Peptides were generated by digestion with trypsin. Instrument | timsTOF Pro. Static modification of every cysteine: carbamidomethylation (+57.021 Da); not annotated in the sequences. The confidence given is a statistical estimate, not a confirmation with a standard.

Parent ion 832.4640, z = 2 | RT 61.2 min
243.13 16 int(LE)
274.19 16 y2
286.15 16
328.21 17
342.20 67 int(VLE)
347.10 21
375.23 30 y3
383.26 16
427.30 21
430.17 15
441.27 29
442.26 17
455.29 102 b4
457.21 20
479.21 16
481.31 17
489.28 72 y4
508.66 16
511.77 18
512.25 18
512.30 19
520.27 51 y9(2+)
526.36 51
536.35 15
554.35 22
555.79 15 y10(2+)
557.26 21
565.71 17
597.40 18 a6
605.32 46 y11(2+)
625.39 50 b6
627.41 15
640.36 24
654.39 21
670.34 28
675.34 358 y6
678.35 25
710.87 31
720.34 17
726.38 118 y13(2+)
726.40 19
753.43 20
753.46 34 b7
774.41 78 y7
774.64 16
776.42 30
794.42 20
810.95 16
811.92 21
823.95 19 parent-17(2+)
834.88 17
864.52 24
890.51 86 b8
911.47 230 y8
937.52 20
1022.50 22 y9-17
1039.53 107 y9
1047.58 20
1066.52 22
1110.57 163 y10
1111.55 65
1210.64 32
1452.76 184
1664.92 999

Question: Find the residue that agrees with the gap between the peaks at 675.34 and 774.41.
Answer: The match is valine (V): gap 99.07, residue mass 99.07.

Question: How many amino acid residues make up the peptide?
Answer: A total of 15 residues.

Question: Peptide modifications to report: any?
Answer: No reportable modification.

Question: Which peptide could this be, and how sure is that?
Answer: LVLEVAQHVGENTVR 99%